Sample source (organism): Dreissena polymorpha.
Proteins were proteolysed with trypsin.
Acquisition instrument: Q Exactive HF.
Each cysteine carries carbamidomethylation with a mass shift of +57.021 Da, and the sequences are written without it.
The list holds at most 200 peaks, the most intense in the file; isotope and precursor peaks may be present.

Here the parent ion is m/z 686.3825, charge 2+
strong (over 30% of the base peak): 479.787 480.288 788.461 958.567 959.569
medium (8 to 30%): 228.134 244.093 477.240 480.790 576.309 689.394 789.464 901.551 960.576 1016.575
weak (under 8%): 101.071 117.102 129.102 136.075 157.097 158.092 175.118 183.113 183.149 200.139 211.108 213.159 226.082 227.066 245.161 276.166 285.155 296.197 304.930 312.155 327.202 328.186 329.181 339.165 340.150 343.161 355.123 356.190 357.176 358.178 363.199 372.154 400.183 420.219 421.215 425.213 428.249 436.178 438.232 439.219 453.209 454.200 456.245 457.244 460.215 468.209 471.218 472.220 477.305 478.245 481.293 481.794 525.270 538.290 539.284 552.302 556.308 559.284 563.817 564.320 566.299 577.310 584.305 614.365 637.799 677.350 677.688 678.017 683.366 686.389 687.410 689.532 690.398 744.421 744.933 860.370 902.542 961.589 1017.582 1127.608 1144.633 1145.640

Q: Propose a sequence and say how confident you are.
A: AGVQDIVLVGGSTR [0.99]

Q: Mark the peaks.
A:
101.07 → a2
129.10 → int GV-CO
157.10 → int GV
158.09 → y1-NH3
175.12 → y1
200.14 → a3
213.16 → int IV
228.13 → b3
244.09 → int QD
276.17 → y2
285.16 → int GVQ
327.20 → int LVGG
328.19 → int DIV
339.17 → b4-NH3
343.16 → int VQD
356.19 → b4
357.18 → int QDI
358.18 → int QDI isotope
363.20 → y3
400.18 → int GVQD
420.22 → y4
453.21 → b5-H2O
456.25 → int VQDI
457.24 → int VQDI isotope
460.22 → y5-NH3
471.22 → b5
472.22 → b5 isotope
477.24 → y5
478.25 → y5 isotope
556.31 → a6
559.28 → y6-NH3
563.82 → y11-H2O++
564.32 → y11-H2O++ isotope
566.30 → b6-H2O
576.31 → y6
577.31 → y6 isotope
584.31 → b6
683.37 → b7
689.39 → y7
690.40 → y7 isotope
788.46 → y8
789.46 → y8 isotope
901.55 → y9
1016.58 → y10
1017.58 → y10 isotope
1127.61 → y11-NH3
1144.63 → y11
1145.64 → y11 isotope

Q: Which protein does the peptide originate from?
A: Heat shock protein 70 (DPMN_076441, A0A9D3YM93), residues 329 to 342.

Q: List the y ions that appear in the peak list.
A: y1, y2, y3, y4, y5, y6, y7, y8, y9, y10 and y11.

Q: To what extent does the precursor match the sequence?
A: That is an error of -1.0 ppm, since the calculated m/z is 686.3832.

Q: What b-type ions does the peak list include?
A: b3, b4, b5, b6 and b7.